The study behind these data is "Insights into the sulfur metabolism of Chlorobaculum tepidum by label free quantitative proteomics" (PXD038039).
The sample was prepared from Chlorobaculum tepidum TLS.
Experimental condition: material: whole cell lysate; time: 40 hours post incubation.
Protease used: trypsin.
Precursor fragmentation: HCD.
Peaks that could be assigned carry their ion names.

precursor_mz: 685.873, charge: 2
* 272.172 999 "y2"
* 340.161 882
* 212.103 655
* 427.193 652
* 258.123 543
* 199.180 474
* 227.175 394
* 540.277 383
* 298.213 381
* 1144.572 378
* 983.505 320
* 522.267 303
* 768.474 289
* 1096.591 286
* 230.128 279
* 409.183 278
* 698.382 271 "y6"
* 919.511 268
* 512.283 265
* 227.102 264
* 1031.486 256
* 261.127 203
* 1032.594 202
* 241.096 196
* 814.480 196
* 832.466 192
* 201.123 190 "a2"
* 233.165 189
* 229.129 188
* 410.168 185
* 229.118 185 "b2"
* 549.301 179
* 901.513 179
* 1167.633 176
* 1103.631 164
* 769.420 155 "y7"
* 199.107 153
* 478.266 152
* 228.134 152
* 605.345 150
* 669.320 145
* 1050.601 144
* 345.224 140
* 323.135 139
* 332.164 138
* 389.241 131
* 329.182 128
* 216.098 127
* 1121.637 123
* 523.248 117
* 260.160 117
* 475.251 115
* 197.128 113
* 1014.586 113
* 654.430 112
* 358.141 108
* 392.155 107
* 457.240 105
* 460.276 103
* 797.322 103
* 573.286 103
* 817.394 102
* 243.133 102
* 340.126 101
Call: DLIM(ox)LAPTLDPR [fairly high, 90%]
Molecular formula: C60H103N15O19S
Monoisotopic mass: 1369.7275 Da
Intensity explained: 12%
Bond coverage: 4 of 11
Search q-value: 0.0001
Source protein: Serine esterase (CT1856, Q8KBD2)
Location: 48-59
Species: Chlorobaculum tepidum
Observed mass: 1369.731 Da